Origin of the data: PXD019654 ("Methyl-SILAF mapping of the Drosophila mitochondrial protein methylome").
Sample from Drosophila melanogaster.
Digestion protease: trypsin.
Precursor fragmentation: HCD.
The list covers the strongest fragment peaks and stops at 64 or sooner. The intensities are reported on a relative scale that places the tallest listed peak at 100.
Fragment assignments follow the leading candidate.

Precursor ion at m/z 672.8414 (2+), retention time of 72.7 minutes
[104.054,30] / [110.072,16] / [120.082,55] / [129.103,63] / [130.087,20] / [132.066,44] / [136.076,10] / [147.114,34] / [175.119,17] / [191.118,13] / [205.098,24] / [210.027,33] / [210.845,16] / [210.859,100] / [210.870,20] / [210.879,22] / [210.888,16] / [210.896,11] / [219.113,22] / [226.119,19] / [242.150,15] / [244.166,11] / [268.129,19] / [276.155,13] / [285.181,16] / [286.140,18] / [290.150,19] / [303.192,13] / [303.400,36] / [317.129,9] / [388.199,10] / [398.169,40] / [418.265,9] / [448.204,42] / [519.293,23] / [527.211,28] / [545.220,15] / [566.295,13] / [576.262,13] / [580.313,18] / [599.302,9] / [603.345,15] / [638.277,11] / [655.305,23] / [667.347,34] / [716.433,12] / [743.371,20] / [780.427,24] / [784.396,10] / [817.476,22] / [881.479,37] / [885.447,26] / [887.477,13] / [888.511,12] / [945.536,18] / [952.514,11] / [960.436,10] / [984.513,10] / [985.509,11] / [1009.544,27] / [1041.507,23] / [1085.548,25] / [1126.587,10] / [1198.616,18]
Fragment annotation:
- 104.054: M immonium
- 120.082: F immonium
- 129.103: y1-18
- 130.087: y1-17
- 147.114: y1
- 205.098: b2
- 317.129: internal GMGA
- 580.313: y5
- 599.302: y12^2
- 603.345: y6-64
- 667.347: y6
- 716.433: y7-64
- 780.427: y7
- 817.476: y8-64
- 881.479: y8
- 888.511: y9-64
- 945.536: y10-64
- 952.514: y9
- 1009.544: y10
Candidate: FGMGATLSGTM[+15.9949]KK, 99%
Modifications: oxidation on M11
Chemical formula: C57H97N15O18S2
Calculated monoisotopic mass: 1343.6577 Da
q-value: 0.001
Measured neutral mass: 1343.668 Da
Residues the ladder does not order: G9-K12